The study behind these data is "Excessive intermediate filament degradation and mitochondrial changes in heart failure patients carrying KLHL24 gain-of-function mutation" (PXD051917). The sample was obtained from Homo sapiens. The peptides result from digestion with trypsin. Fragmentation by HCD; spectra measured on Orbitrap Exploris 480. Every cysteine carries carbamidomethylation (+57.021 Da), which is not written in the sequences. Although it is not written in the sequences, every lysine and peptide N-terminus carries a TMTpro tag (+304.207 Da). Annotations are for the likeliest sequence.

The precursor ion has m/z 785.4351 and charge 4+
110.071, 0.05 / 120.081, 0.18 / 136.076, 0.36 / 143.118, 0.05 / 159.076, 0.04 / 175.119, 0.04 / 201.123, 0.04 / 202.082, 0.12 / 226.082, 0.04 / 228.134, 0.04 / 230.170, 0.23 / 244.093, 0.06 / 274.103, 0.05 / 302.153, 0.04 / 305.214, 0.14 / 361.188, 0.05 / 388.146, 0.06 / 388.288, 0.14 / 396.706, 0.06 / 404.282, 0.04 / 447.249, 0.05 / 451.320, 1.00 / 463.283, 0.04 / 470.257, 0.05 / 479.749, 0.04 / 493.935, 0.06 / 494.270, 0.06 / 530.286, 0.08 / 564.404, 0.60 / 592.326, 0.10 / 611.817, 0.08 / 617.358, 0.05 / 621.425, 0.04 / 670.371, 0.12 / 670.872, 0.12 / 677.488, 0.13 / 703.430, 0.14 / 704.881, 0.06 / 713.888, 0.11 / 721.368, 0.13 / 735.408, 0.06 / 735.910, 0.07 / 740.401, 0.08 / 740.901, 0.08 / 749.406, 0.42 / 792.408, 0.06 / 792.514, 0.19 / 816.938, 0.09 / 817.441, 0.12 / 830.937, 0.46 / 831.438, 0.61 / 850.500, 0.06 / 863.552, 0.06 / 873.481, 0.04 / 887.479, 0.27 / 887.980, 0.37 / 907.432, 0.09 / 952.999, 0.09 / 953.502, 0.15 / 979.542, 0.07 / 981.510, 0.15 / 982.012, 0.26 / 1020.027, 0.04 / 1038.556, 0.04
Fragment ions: 136.076 is Imm-Y, 159.076 is internal-SA, 202.082 is internal-NS, 228.134 is internal-LN, 274.103 is internal-SAD, 302.153 is internal-LMG, 305.214 is intact tag, 388.146 is internal-NSAD, 451.320 is y1, 463.283 is b2, 564.404 is y2, 592.326 is b3, 670.371 is b7++, 670.872 is b7++ 13C, 677.488 is y3, 704.881 is b8-H2O++, 713.888 is b8++, 721.368 is b4, 740.401 is b9-H2O++, 740.901 is b9-H2O++ 13C, 749.406 is b9++, 792.408 is b5, 792.514 is y4, 830.937 is b10++, 831.438 is b10++ 13C, 863.552 is y5, 887.479 is b11++, 887.980 is b11++ 13C, 907.432 is b6, 952.999 is b12++, 953.502 is b12++ 13C, 981.510 is b13++, 982.012 is b13++ 13C
ID: GTEEADKSAYLMGLNSADLLK (high, 99%)
Chemical formula: C119[13C]21H231N27[15N]6O44S | Calculated monoisotopic mass: 3137.7100 Da | Share of listed intensity explained: 75% | Peptide ends: one end was not made by the enzyme | Order taken from the database: G1-T2, L14-S16